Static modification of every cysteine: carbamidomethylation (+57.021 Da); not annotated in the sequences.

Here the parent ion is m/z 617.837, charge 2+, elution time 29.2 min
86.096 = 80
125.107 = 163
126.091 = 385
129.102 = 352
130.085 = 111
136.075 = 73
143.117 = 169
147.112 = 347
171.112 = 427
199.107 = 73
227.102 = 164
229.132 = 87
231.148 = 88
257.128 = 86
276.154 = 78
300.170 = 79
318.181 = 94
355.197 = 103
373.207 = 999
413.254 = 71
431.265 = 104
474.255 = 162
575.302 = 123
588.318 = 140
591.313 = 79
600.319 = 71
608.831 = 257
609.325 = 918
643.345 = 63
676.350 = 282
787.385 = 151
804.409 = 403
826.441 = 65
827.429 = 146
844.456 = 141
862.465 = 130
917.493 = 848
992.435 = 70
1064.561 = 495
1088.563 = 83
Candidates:
1. [Acetyl]-KFLQTTTPEK (prob. 0.90)
PTMs: acetylation on the N-terminus; Molecular formula: C56H91N13O18; Calculated mass: 1233.6605 Da; Neutral mass: 1233.659 Da
Annotation:
86.096 = 80 = Imm-L/I
125.107 = 163 = ?
126.091 = 385 = ?
129.102 = 352 = y1-H2O
130.085 = 111 = y1-NH3
136.075 = 73 = ?
143.117 = 169 = a1
147.112 = 347 = y1
171.112 = 427 = b1
199.107 = 73 = internal TP
227.102 = 164 = internal PE
229.132 = 87 = ?
231.148 = 88 = ?
257.128 = 86 = ?
276.154 = 78 = y2
300.170 = 79 = b2-H2O
318.181 = 94 = b2
355.197 = 103 = y3-H2O
373.207 = 999 = y3
413.254 = 71 = b3-H2O
431.265 = 104 = b3
474.255 = 162 = y4
575.302 = 123 = y5
588.318 = 140 = ?
591.313 = 79 = ?
600.319 = 71 = ?
608.831 = 257 = p-H2O++
609.325 = 918 = p-NH3++
643.345 = 63 = b5-NH3
676.350 = 282 = y6
787.385 = 151 = y7-NH3
804.409 = 403 = y7
826.441 = 65 = ?
827.429 = 146 = ?
844.456 = 141 = b7-H2O
862.465 = 130 = b7
917.493 = 848 = y8
992.435 = 70 = ?
1064.561 = 495 = y9
1088.563 = 83 = b9

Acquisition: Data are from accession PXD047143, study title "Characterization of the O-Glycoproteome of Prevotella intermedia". Organism of origin: Prevotella intermedia ATCC 25611 = DSM 20706. Sample details: strain: ATCC 25611. Digest: trypsin. Spectra were acquired on Orbitrap Fusion Lumos.